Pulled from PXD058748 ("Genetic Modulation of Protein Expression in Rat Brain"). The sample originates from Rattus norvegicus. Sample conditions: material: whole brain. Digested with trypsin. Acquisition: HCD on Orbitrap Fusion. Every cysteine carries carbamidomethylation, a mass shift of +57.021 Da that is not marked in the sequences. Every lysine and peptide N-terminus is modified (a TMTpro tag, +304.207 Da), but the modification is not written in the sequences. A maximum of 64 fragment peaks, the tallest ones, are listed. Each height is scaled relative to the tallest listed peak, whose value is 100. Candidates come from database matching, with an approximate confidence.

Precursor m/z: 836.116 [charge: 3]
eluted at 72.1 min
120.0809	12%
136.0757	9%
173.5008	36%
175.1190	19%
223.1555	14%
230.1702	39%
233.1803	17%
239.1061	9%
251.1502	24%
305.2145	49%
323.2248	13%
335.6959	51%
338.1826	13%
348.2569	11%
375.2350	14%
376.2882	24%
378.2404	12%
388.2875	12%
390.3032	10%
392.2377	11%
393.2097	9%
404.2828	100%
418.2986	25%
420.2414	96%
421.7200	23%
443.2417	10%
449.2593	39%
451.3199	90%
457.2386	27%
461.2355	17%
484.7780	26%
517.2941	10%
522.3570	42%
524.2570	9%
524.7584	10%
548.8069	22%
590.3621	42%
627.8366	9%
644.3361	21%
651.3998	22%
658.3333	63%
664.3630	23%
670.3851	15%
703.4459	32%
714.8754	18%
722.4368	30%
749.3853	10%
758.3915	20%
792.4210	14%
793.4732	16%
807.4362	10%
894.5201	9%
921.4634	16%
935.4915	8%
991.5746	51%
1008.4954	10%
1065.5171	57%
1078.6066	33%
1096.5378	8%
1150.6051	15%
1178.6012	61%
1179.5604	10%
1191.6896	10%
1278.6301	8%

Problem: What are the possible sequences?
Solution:
- DPFQESGLHLSPTAAEAK: 99%

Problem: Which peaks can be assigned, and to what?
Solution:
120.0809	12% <immonium F>
136.0757	9% <?>
173.5008	36% <?>
175.1190	19% <?>
223.1555	14% <internal LH-CO>
230.1702	39% <?>
233.1803	17% <?>
239.1061	9% <?>
251.1502	24% <internal LH>
305.2145	49% <intact tag>
323.2248	13% <?>
335.6959	51% <?>
338.1826	13% <internal HLS>
348.2569	11% <?>
375.2350	14% <?>
376.2882	24% <?>
378.2404	12% <?>
388.2875	12% <?>
390.3032	10% <?>
392.2377	11% <?>
393.2097	9% <?>
404.2828	100% <?>
418.2986	25% <?>
420.2414	96% <b1>
421.7200	23% <?>
443.2417	10% <?>
449.2593	39% <?>
451.3199	90% <y1>
457.2386	27% <?>
461.2355	17% <?>
484.7780	26% <?>
517.2941	10% <b2>
522.3570	42% <y2>
524.2570	9% <?>
524.7584	10% <?>
548.8069	22% <?>
590.3621	42% <?>
627.8366	9% <?>
644.3361	21% <?>
651.3998	22% <y3>
658.3333	63% <b9(2+)>
664.3630	23% <b3>
670.3851	15% <?>
703.4459	32% <?>
714.8754	18% <b10(2+)>
722.4368	30% <y4>
749.3853	10% <b11-H2O(2+)>
758.3915	20% <b11(2+)>
792.4210	14% <b4>
793.4732	16% <y5>
807.4362	10% <?>
894.5201	9% <y6>
921.4634	16% <b5>
935.4915	8% <?>
991.5746	51% <y7>
1008.4954	10% <b6>
1065.5171	57% <b7>
1078.6066	33% <y8>
1096.5378	8% <?>
1150.6051	15% <a8>
1178.6012	61% <b8>
1179.5604	10% <?>
1191.6896	10% <y9>
1278.6301	8% <?>

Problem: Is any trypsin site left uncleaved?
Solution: There are none.

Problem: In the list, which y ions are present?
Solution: y1, y2, y3, y4, y5, y6, y7, y8 and y9.

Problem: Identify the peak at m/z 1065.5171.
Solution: Ion: b7. m/z: 1065.5171. Corresponds to the first 7 residues (DPFQESG), charge 1+.

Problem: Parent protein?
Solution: Na(+)/H(+) exchange regulatory cofactor NHE-RF2 (Nherf2, Q920G2), residues 293 to 310.